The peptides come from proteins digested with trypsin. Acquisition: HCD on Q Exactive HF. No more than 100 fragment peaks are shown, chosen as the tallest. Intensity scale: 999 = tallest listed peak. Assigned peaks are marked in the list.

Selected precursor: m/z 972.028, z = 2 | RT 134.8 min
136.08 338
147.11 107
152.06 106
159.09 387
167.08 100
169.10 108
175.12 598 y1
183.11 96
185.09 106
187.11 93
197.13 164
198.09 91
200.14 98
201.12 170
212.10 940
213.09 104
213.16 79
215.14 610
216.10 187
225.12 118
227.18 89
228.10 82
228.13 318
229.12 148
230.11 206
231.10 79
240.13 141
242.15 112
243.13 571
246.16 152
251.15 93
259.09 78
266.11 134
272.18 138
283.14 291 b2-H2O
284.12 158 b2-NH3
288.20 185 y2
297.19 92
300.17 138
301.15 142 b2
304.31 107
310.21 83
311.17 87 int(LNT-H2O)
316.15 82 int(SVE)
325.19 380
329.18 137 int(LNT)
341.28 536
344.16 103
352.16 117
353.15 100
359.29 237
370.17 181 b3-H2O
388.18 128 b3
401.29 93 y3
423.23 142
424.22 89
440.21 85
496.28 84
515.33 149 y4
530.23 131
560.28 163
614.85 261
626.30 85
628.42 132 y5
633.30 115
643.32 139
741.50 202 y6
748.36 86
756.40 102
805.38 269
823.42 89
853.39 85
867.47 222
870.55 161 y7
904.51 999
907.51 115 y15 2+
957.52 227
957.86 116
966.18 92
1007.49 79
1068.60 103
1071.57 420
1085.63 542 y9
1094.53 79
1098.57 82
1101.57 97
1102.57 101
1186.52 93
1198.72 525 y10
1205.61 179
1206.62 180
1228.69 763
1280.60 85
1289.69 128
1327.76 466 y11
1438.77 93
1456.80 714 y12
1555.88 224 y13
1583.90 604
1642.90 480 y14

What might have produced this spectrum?
1. EK(carb)SVEELNTELLNLLR: fairly confident, 85%

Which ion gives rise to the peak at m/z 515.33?
m/z 515.33 corresponds to y4, i.e. the last 4 residues (NLLR), charge 1+.